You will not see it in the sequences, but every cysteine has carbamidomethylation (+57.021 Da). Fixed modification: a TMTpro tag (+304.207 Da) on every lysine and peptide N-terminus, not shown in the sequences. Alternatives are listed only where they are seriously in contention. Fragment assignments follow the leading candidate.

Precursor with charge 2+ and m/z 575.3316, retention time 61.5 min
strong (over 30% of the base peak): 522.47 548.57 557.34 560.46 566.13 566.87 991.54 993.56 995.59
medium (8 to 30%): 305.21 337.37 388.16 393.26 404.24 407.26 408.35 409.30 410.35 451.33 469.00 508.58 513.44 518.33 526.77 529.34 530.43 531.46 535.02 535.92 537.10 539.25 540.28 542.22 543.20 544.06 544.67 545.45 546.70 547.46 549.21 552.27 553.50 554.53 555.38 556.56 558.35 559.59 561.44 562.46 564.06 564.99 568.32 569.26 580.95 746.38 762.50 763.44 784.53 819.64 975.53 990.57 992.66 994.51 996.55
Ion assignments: 388.16 (y3); 746.38 (y7); 404.24 (b1); 562.46 (b3); 762.50 (b5); 975.53 (b7); 566.13 (precursor-H2O^2)
Possible peptides:
1. VTGAENVR (prob. 0.55)
2. something unlisted (prob. 0.45)
Precursor neutral mass: 1148.649 Da

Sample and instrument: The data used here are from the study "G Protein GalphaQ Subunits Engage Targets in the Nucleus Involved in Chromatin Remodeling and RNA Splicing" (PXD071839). This one is from Homo sapiens. Sample conditions: strain: HEK293A; material: cells; extract: streptavidin pulldown of biotinylated proteins; multiplexed conditions: Galphaq(Q209L)-TurboID, Galphaq(wild type)-TurboID, TurboID-CaaX control. For digestion, trypsin was used. Which instrument and fragmentation? Orbitrap Fusion and CID. Fragments were measured at unit resolution, so match them within 0.5 m/z.